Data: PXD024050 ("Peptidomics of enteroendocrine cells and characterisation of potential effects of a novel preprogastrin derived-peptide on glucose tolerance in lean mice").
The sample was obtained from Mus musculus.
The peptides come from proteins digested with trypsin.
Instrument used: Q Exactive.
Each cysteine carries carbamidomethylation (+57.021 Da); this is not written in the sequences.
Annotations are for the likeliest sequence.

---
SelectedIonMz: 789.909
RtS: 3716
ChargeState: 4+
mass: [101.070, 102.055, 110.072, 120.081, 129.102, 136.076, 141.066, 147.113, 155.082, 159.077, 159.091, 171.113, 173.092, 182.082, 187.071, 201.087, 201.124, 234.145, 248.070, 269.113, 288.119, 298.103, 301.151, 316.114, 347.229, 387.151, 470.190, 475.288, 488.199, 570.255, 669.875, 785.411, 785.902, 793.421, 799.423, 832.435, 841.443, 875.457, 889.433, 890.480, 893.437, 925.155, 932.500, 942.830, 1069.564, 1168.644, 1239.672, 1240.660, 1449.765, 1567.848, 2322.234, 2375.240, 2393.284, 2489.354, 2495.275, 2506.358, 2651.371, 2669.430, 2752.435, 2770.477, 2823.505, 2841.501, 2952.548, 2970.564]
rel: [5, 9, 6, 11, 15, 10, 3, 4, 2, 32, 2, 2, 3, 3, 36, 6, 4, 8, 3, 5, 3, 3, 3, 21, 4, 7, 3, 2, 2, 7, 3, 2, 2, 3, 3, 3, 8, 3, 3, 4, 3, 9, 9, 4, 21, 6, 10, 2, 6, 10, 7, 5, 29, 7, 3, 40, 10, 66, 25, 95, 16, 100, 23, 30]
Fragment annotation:
- Q immonium, 101.070
- E immonium, 102.055
- H immonium, 110.072
- y(1)-H2O, 129.102
- Y immonium, 136.076
- y(1), 147.113
- internal AT-H2O, 155.082
- a(2), 159.077
- internal VA, 171.113
- internal AT, 173.092
- b(2), 187.071
- internal AE, 201.087
- internal IS, 201.124
- y(2), 234.145
- a(3), 288.119
- b(3)-H2O, 298.103
- b(3), 316.114
- y(3), 347.229
- b(4), 387.151
- b(5)-H2O, 470.190
- y(4), 475.288
- b(5), 488.199
- y(12)²⁺, 669.875
- precursor-H2O⁴⁺, 785.411
- y(15)-H2O²⁺, 832.435
- y(15)²⁺, 841.443
- y(23)³⁺, 890.480
- y(8), 932.500
- y(9), 1069.564
- y(11), 1239.672
- y(13)-NH3, 1449.765
- y(14), 1567.848
- y(20), 2322.234
- y(21), 2393.284
- y(22)-NH3, 2489.354
- y(22), 2506.358
- y(23), 2669.430
- y(24), 2770.477
- y(25)-H2O, 2823.505
- y(25), 2841.501
- y(26)-H2O, 2952.548
- y(26), 2970.564
Sequence: DAEATYLARIEELNTQVAVHSEQIQISK
Est. probability: 99%
Lower-ranked matches: none in contention
Modified residues: none
Elemental formula: C136H222N38O48
Matched intensity: 85%
Bonds covered: 17 of 27
Protein's organism: Mus musculus
Residues the ladder does not order: D1-A2, R9-L13, T15-Q16, A18-V19, S21-I24